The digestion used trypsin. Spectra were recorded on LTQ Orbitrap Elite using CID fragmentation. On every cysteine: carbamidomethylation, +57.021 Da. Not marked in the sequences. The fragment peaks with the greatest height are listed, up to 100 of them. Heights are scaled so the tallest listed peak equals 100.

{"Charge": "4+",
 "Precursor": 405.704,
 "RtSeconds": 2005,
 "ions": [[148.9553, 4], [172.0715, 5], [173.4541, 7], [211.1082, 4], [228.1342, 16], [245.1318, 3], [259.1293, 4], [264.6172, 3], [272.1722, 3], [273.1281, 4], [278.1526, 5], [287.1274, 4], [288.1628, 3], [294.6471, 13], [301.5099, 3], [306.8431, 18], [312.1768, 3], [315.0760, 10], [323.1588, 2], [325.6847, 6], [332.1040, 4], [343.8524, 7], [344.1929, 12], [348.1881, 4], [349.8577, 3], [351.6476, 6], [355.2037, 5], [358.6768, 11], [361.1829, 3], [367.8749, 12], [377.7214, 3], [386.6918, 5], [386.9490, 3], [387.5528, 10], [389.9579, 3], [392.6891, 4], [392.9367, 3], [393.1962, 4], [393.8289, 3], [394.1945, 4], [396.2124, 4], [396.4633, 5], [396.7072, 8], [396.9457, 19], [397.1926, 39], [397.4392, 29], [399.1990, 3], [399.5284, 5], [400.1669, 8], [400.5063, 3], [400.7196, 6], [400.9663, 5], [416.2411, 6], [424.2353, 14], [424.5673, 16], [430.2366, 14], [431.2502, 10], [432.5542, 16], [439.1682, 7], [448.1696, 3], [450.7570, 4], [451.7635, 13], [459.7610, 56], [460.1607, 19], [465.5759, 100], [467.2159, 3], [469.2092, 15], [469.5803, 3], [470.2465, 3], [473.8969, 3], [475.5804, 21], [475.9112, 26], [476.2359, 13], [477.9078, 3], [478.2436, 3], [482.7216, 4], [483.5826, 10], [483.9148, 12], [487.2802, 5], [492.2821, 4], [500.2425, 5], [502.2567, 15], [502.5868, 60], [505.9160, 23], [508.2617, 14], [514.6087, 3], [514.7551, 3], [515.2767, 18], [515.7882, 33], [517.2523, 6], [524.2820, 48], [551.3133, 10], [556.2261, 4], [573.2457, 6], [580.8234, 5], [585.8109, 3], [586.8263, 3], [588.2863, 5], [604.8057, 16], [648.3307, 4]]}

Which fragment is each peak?
172.0715 b2, 306.8431 y9+++, 315.0760 b3-NH3, 332.1040 b3, 349.8577 y10+++, 387.5528 y11+++, 430.2366 y12+++, 431.2502 y8++, 450.7570 y9-H2O++, 459.7610 y9++, 460.1607 b4, 483.5826 y13+++, 483.9148 y13+++ M+1, 502.5868 y14+++, 515.2767 y10-H2O++, 524.2820 y10++, 573.2457 b5, 580.8234 y11++

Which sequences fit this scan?
NGCQLEGPHSPAKPK (strong, 90%)

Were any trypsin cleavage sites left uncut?
Missed cleavages: none.

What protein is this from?
Testis-specific Y-encoded-like protein 4 (Tspyl4, Q8VD63), residues 107 to 121.

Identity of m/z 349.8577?
You are looking at y10+++ at m/z 349.8577, which corresponds to the last 10 residues (EGPHSPAKPK), charge 3+.

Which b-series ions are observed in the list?
b2, b3, b4 and b5.